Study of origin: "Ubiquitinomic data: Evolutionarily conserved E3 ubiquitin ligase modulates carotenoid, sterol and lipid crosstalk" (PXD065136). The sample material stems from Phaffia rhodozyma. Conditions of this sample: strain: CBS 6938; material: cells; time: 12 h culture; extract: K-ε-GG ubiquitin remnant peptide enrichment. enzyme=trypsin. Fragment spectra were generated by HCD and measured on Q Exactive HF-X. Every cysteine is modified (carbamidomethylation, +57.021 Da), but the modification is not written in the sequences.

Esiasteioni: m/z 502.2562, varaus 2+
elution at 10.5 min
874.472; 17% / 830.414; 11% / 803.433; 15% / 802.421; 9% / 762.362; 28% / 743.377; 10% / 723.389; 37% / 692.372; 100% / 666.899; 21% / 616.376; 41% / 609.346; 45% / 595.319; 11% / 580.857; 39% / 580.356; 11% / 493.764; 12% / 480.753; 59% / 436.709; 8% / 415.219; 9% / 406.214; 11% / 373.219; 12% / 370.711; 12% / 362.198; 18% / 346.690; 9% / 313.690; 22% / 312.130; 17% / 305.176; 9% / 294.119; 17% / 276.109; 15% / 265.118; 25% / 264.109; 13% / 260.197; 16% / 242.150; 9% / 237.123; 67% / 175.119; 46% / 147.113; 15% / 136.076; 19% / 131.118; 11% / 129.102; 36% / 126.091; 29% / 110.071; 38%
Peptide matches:
1) LQGTADAEAK - weak
2) SSHPAVYSR - very weak
More than one sequence is compatible with the scan.
Neutral mass: 1002.498 Da
Peaks accounted for for the leading candidate: 147.113: y1 | 762.362: y8 | 242.150: b2 | 129.102: y1-H2O | 436.709: y9-H2O^2+